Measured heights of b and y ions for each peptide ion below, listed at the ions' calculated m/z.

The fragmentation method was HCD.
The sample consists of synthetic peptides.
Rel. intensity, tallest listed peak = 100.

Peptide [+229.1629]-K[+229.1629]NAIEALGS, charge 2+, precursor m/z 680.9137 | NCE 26
163.07 2 y2+
276.16 3 y3+
347.19 1 y4+
443.30 15 b4++
507.82 49 b5++
543.34 100 b6++
587.43 2 b1+
599.88 95 b7++
628.39 43 b8++
885.59 2 b4+
1014.63 2 b5+
1085.67 2 b6+

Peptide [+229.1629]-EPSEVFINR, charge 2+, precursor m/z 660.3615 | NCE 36
175.12 39 y1+
289.16 7 y2+
359.21 73 b1+
402.25 5 y3+
456.27 4 b2+
481.26 2 y8++
543.30 5 b3+
549.31 8 y4+
648.38 25 y5+
672.34 58 b4+
771.41 58 b5+
777.43 5 y6+
864.46 9 y7+
918.48 39 b6+
961.51 100 y8+
1031.56 7 b7+
1145.60 11 b8+

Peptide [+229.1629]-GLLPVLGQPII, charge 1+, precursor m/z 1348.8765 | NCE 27
342.24 5 y3+
400.28 8 b2+
513.36 40 b3+
709.48 29 b5+
822.57 38 b6+
836.52 25 y8+
879.59 19 b7+
1007.65 100 b8+

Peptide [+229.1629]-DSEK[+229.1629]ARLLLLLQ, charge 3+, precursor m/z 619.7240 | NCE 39
147.08 14 y1+
260.16 5 y2+
345.20 27 b1+
432.23 4 b2+
459.77 15 b4++
573.34 11 b6++
629.88 10 b7++
648.95 2 y9++
686.42 56 b8++
742.96 100 b9++
756.99 15 y11++
799.51 77 b10++
856.05 14 b11++
939.63 1 y8+

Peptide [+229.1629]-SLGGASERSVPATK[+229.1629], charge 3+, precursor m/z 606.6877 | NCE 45
317.20 50 b1+
323.21 8 y4++
376.28 40 y1+
416.26 2 y6++
430.29 17 b2+
477.32 40 y2+
487.31 21 b3+
494.27 19 b8++
537.79 7 b9++
544.33 34 b4+
548.36 29 y3+
615.37 42 b5+
635.85 2 b11++
645.41 100 y4+
666.38 3 y11++
671.37 3 b12++
694.89 6 y12++
702.40 28 b6+
721.89 2 b13++
744.48 7 y5+
751.43 4 y13++
987.54 4 b8+
1074.57 2 b9+
1173.64 2 b10+

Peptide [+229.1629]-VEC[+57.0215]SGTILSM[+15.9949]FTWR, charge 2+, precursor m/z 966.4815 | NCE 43
175.12 100 y1+
329.24 88 b1+
361.20 70 y2+
458.28 90 b2+
462.25 20 y3+
609.31 25 y4+
614.31 5 y10++
618.31 28 b3+
705.34 23 b4+
762.37 34 b5+
863.41 99 b6+
976.50 46 b7+
1089.58 21 b8+
1176.61 8 b9+

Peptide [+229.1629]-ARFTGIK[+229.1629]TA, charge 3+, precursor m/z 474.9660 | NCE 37
191.10 40 y2+
229.16 40 b2++
301.21 11 b1+
353.22 4 b4++
381.73 14 b5++
438.27 14 b6++
457.31 5 b2+
548.36 100 y3+
561.85 13 y8++
616.90 10 b7++
661.44 18 y4+
718.47 36 y5+
762.45 10 b5+
819.51 14 y6+
875.53 22 b6+
966.58 9 y7+

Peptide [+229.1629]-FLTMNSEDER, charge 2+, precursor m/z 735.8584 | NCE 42
175.12 53 y1+
304.16 100 y2+
377.24 38 b1+
419.19 8 y3+
490.32 20 b2+
591.37 21 b3+
635.26 3 y5+
722.41 9 b4+
836.45 8 b5+
880.35 2 y7+
923.49 2 b6+
981.39 3 y8+
1094.48 3 y9+
1167.56 2 b8+

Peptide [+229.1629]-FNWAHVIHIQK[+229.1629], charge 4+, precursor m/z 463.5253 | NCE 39
252.67 3 y2++
309.21 3 y3++
368.57 8 y7+++
376.28 66 y1+
377.24 19 b1+
377.74 30 y4++
392.25 2 y8+++
412.23 2 b8+++
434.28 8 y5++
443.23 90 b5++
483.82 8 y6++
491.28 73 b2+
492.29 24 y10+++
492.77 39 b6++
504.33 100 y2+
549.31 14 b7++
552.35 15 y7++
587.87 4 y8++
617.42 33 y3+
617.84 5 b8++
677.36 27 b3+
748.40 34 b4+
754.48 16 y4+
867.56 10 y5+
885.46 8 b5+
966.63 1 y6+
984.53 5 b6+
1097.61 5 b7+

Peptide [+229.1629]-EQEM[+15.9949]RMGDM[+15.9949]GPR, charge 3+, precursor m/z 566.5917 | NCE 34
476.23 80 y4+
541.73 60 y9++
611.77 100 b8++
616.31 80 b3+

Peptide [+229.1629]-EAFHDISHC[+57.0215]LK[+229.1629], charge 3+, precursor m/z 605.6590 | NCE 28
357.69 11 b4++
359.21 3 b1+
376.28 38 y1+
393.73 80 y4++
415.21 89 b5++
430.25 5 b2+
437.24 49 y5++
471.75 29 b6++
489.36 55 y2+
493.79 56 y6++
515.26 32 b7++
551.30 14 y7++
577.32 13 b3+
583.79 31 b8++
619.83 7 y8++
649.39 100 y3+
663.81 37 b9++
714.38 9 b4+
720.35 14 b10++
728.88 8 y10++
786.45 30 y4+
829.40 80 b5+
873.48 30 y5+
942.49 23 b6+
1029.52 24 b7+